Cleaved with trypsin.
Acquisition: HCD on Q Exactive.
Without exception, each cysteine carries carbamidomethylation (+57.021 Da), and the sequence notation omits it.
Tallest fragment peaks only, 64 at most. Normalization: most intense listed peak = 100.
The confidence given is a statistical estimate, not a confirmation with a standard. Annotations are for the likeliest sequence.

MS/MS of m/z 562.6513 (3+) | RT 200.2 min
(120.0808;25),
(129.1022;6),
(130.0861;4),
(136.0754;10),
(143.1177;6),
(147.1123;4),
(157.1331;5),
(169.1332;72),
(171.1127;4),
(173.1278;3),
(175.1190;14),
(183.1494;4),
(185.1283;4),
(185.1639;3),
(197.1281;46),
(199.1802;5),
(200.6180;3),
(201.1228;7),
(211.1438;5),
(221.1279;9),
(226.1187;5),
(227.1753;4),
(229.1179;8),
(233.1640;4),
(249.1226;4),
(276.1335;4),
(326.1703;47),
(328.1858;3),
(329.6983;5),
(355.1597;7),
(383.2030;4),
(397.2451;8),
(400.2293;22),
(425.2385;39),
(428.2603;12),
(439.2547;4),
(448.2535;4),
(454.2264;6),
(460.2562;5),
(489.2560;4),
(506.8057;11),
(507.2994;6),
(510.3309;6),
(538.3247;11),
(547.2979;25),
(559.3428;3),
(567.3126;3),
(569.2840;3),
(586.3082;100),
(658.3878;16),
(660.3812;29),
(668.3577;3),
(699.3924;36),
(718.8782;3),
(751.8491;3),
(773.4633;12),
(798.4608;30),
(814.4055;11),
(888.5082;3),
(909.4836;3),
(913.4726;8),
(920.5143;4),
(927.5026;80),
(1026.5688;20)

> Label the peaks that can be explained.
y1 at 175.1190 | y3 at 400.2293 | y3++ at 200.6180 | y4 at 547.2979 | y5 at 660.3812 | y6 at 773.4633 | b2 at 185.1283 | b4 at 460.2562 | b8 at 814.4055 | b9 at 913.4726 | b10 at 1026.5688 | y3-NH3 at 383.2030 | y7-NH3++ at 428.2603 | a2 at 157.1331 | internal PGA at 226.1187 | internal PGAE at 355.1597 | internal PGAEV at 454.2264 | internal PGAEVI at 567.3126 | immonium F at 120.0808

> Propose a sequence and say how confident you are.
LAFQPGAEVILFPQR, 0.99

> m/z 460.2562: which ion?
The peak at m/z 460.2562 is b4: the first 4 residues (LAFQ), charge 1+.

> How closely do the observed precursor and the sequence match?
Calculated m/z: 562.6506; error: +1.2 ppm.

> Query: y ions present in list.
y1, y3, y4, y5 and y6.